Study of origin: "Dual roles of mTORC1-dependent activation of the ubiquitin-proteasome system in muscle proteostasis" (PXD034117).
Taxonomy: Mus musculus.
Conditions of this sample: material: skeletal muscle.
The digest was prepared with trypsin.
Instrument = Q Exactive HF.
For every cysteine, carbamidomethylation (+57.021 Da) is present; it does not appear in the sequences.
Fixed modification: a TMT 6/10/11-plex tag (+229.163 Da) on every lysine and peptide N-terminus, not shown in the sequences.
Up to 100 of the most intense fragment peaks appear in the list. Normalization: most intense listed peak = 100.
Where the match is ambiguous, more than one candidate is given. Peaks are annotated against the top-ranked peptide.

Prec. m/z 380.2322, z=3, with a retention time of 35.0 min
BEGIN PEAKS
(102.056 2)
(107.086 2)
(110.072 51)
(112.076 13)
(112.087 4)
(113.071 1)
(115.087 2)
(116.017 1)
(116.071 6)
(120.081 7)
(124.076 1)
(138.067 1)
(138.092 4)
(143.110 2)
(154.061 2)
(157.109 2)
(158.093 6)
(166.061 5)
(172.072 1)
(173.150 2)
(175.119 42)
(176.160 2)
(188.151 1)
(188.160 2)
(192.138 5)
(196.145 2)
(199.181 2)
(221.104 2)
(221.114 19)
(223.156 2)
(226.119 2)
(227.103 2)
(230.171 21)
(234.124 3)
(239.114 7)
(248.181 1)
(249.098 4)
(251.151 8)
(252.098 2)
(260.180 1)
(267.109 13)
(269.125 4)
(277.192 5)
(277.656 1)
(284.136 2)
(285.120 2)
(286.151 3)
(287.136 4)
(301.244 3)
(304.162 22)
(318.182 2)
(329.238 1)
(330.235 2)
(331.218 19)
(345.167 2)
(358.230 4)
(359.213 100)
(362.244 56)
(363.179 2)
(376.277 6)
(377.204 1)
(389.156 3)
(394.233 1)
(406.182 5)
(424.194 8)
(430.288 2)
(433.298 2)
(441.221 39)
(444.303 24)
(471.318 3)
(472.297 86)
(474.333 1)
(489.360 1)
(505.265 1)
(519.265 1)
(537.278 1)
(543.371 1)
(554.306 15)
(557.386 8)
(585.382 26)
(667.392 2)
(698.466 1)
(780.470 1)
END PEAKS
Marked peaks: 175.119 = y1 +R, 304.162 = y2 +E, 441.221 = y3 +H, 221.114 = y3^2+, 554.306 = y4 +I, 277.656 = y4^2+, 667.392 = y5 +L, 780.470 = y6 +L, 359.213 = b1 +E, 472.297 = b2 +L, 585.382 = b3 +L, 698.466 = b4 +I, 157.109 = y1-H2O, 158.093 = y1-NH3, 286.151 = y2-H2O, 287.136 = y2-NH3, 424.194 = y3-NH3, 537.278 = y4-NH3, 331.218 = a1, 444.303 = a2, 557.386 = a3, 223.156 = int IH-CO, 239.114 = int HE-CO, 249.098 = int HE-H2O, 251.151 = int IH, 267.109 = int HE, 102.056 = imm E, 110.072 = imm H, 112.087 = imm R-NH3, 230.171 = cleaved tag
Candidates, best first:
#1 ELLIHER - 0.99
Chemical formula: C48[13C]4H88N13[15N]O14; Monoisotopic mass: 1137.6709 Da; Mass error: +3.4 ppm; Backbone bonds with an ion: 6 of 6; Species: Mus musculus; Order not shown by the fragments: none